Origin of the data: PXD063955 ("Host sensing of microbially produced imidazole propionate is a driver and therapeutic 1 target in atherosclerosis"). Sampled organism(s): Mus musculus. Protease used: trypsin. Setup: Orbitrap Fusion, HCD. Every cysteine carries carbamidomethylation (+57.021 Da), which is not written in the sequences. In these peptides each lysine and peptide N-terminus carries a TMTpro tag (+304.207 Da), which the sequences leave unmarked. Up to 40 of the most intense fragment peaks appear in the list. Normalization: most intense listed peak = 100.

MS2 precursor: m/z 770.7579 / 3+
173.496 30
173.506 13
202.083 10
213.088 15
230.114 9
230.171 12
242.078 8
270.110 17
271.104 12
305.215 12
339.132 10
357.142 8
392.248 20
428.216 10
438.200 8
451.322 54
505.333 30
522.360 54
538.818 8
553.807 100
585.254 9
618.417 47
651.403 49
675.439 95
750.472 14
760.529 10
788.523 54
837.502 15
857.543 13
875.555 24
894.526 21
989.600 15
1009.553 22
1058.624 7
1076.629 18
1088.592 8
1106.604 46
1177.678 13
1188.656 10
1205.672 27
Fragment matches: y1 +K 451.322 | y2 +A 522.360 | y3 +E 651.403 | y4 +V 750.472 | y5 +S 837.502 | y6 +G 894.526 | b1 +S 392.248 | b2 +L 505.333 | b3 +L 618.417 | b4 +G 675.439 | b5 +L 788.523 | b6 +S 875.555 | b7 +N 989.600 | b8 +S 1076.629 | b9 +E 1205.672 | y8-17 1088.592 | b6-18 857.543 | b8-18 1058.624 | b9-17 1188.656 | a5 760.529 | a9 1177.678 | int SN 202.083 | tag ion 305.215
Sequence: SLLGLSNSEPNGSVEAK
ID confidence: good, 90%
Could also be: nothing close
Mods: only the fixed ones
Chemical formula: C87[13C]14H170N22[15N]4O34
Mass error: -8.9 ppm
From protein: Striatin-3 (Strn3, Q9ERG2)
Organism: Mus musculus
Observed mass: 2309.252 Da
Stretches of unproven order: P10-N11